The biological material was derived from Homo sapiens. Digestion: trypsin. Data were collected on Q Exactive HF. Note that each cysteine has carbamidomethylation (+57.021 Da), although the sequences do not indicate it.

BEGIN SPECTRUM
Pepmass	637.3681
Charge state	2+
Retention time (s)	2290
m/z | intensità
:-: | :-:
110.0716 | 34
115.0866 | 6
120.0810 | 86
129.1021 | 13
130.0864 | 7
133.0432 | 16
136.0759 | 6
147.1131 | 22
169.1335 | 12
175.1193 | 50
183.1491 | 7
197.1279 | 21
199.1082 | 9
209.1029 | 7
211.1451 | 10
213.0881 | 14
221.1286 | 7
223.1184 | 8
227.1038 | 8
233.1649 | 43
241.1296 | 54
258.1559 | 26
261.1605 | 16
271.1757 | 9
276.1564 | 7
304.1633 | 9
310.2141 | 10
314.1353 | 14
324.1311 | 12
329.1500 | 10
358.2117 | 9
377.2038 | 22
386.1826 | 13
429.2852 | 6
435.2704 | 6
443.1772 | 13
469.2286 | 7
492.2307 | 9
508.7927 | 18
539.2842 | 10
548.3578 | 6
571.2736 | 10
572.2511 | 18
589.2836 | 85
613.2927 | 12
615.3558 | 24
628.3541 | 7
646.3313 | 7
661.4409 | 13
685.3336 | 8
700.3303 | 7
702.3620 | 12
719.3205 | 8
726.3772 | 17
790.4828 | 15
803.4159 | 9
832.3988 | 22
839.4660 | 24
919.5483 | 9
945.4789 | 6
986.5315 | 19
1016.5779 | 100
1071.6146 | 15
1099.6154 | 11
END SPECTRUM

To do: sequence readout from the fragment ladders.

The precursor has m/z 637.3681 and charge 2+, which gives a neutral mass of 1272.722 Da.

y ladder, read from the C-terminal end, beginning with water plus a proton (19.018):
y1 175.1193: +156.1015 = R
y3 435.2704: +260.1511 = perhaps F + L/I (order unknown)
y4 548.3578: +113.0874 = L/I
y5 661.4409: +113.0831 = L/I
y6 790.4828: +129.0419 = E
y8 1016.5779: +226.0951 = perhaps E + P (order unknown)
Difference between MH+ and the last y ion: 257.15 = perhaps E + K, or R + T (order unknown)

Starting from a proton (1.007), the b series reads from the N-terminus:
b2 258.1559: +257.1486 = perhaps E + K, or R + T (order unknown)
b? 613.2927: +355.1368 = a gap (residues unknown)
b? 726.3772: +113.0845 = L/I
b? 839.4660: +113.0888 = L/I
b? 986.5315: +147.0655 = F
b? 1099.6154: +113.0839 = L/I
Whole peptide (MH+, less water) minus the last b ion: 156.10 = R

Sequence with mass gaps: [257.1486][226.0951]ELLFLR. L is written for L/I.

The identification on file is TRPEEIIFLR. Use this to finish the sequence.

TR weighs 257.149, for the gap of 257.1486.
PE weighs 226.095, for the gap of 226.0951.
Whole peptide: calculated 1272.719 Da, measured 1272.722.

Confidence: firm, 99%
Peak annotations:
immonium F	120.0810
y1+	175.1193
internal PE-CO	199.1082
internal PE	227.1038
internal IF-CO	233.1649
b2-NH3+	241.1296
b2+	258.1559
internal IF	261.1605
y2-NH3+	271.1757
y3+	435.2704
internal PEEI	469.2286
y8++	508.7927
y4+	548.3578
b5+	613.2927
y5+	661.4409
b6+	726.3772
y6+	790.4828
b7+	839.4660
b8+	986.5315
y8+	1016.5779
a9+	1071.6146
b9+	1099.6154